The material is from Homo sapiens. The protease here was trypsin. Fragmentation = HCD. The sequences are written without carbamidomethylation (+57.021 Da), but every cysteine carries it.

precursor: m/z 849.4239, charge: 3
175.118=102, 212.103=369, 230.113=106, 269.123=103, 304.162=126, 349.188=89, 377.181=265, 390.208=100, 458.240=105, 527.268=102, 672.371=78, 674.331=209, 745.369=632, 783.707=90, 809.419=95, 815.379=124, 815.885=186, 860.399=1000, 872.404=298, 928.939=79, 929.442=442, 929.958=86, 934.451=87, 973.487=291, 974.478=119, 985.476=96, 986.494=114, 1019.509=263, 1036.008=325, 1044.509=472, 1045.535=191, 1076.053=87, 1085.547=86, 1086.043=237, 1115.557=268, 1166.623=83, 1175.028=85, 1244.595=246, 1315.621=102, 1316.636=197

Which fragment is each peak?
y1 at 175.118, y3 at 390.208, y4 at 527.268, y5 at 674.331, y6 at 745.369, y7 at 860.399, y8 at 973.487, y9 at 1044.509, y10 at 1115.557, y11 at 1244.595, y12 at 1315.621, y15++ at 815.379, y16++ at 872.404, y17++ at 928.939, y18++ at 985.476, y19++ at 1036.008, y20++ at 1085.547, b3 at 230.113, b4 at 377.181, b3-H2O at 212.103, b5-H2O at 458.240, b7-H2O at 672.371, a4 at 349.188, y15++ M+1 at 815.885

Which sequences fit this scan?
{"GTAFVTLLNGEQAEAAIN[+0.9840]AFHQSR": 0.99}

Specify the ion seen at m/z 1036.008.
That peak, m/z 1036.008, is y19++: the last 19 residues (TLLNGEQAEAAINAFHQSR), charge 2+.